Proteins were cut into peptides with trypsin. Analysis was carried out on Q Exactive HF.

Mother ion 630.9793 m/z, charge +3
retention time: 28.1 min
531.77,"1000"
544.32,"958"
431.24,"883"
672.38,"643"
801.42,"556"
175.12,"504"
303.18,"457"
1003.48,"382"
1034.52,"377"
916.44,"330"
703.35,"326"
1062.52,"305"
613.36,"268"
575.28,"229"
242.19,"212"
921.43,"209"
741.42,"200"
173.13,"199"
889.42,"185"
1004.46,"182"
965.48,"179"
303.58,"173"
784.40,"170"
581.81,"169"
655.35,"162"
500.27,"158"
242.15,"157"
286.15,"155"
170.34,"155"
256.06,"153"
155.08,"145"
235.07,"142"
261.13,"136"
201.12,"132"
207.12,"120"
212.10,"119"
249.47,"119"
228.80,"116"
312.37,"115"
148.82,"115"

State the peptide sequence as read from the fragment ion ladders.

With a charge of 3+, the precursor at m/z 630.9793 amounts to 1889.916 Da as a neutral molecule.

Take water plus a proton (19.018) as the start and read the y series from the C-terminus:
y1 175.12: +156.10 = R
y2 303.18: +128.06 = Q
y3 431.24: +128.06 = Q
y4 544.32: +113.08 = L/I
y5 672.38: +128.06 = Q
y6 801.42: +129.04 = E
y7 916.44: +115.02 = D
y8 1003.48: +87.04 = S
Subtract the last y ion from the whole peptide (MH+): 887.44 = a gap (residues unknown)

b series, read from the N-terminus, beginning at a proton (1.007):
b2 242.19: +241.18 = maybe K + L/I; order not shown
b4 500.27: +258.08 = possibly E + E
b5 613.36: +113.09 = L/I
b6 741.42: +128.06 = Q

Joining the ladders at b 741.42 and y 1003.48: 147.03 = M(+15.99)

Reading, N- to C-terminus: (241.18 Da)(258.08 Da)LQM[+15.9949]SDEQLQQR (unresolved stretches are given as masses). Leu and Ile weigh the same, so both are written L.

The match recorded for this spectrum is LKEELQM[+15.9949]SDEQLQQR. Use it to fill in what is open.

- LK: calculated 241.179, observed 241.18
- EE: calculated 258.085, observed 258.08
Its calculated mass is 1889.915 Da, and the precursor gives 1889.916.

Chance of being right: 99%
Peak identities: y4+ (544.32) | y3+ (431.24) | y5+ (672.38) | y6+ (801.42) | y1+ (175.12) | y2+ (303.18) | y8+ (1003.48) | y7+ (916.44) | b5+ (613.36) | b2+ (242.19) | b6+ (741.42) | y14++ (889.42) | y6-NH3+ (784.40) | y5-NH3+ (655.35) | b4+ (500.27) | LQ internal (242.15) | y2-NH3+ (286.15)